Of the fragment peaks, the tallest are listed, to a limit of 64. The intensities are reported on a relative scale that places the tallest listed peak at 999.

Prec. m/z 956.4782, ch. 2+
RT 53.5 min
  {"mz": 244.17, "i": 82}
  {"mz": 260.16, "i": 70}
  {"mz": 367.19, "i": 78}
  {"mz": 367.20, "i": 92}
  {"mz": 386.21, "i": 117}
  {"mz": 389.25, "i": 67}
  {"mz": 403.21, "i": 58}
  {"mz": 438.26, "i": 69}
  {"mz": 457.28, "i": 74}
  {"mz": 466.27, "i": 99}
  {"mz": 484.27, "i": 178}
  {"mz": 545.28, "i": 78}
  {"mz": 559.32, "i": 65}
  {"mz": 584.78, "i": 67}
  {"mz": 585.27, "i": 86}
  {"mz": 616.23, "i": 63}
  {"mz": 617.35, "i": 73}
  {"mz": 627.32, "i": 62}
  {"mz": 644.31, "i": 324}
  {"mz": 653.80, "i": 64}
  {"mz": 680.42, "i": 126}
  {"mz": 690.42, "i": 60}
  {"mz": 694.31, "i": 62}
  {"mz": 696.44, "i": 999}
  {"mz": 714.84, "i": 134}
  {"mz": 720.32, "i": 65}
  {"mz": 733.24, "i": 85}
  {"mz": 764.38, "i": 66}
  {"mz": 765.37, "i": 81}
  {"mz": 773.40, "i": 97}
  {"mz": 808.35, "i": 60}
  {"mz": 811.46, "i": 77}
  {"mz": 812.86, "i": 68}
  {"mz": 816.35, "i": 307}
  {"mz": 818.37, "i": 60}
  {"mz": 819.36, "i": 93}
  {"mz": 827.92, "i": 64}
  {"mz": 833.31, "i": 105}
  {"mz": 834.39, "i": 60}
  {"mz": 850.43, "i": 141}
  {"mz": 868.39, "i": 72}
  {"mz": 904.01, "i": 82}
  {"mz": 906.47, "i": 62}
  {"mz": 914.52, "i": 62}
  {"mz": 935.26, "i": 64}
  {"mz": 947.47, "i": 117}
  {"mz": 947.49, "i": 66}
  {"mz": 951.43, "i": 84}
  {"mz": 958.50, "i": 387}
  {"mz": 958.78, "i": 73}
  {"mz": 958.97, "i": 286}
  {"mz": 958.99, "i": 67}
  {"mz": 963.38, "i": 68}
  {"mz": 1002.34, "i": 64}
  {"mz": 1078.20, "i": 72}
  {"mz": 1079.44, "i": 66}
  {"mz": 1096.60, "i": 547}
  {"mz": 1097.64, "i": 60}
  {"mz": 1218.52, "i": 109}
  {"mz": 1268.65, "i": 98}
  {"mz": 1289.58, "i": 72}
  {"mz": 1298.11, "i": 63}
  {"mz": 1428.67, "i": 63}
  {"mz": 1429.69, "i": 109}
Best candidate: ELAAVC(+57.02)GDPSTDPPLLTR
Certainty: probable, 90%
Formula: C81H134N22O29S
Calculated mass: 1910.9408 Da
Precursor error: +0.6 ppm
Explained intensity: 41%
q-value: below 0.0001
Protein: 5-taurinomethyluridine-[tRNA] synthase subunit GTPB3, mitochondrial (GTPBP3, Q969Y2)
Residues: 414-431
Order not fixed by the main ion series: E1-A4, G7-D8, P9-T11, P13-L15, L16-R18
Annotation: 389.25 y(3) +LTR, 696.44 y(6) +PPL, 811.46 y(7) +D, 1096.60 y(10) +PST, 1268.65 y(12) +GD, 1428.67 y(13) +C(+57.02), 714.84 y(13)^2, 764.38 y(14)^2 +V, 484.27 b(5), 644.31 b(6) +C(+57.02), 816.35 b(8) +GD, 466.27 b(5)-H2O, 947.47 p-H2O^2

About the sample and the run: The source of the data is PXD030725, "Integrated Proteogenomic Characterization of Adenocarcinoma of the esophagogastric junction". The material is from Homo sapiens. Conditions of this sample: material: esophagogastric junction tissue. The digest was prepared with trypsin. Instrument used: autoflex.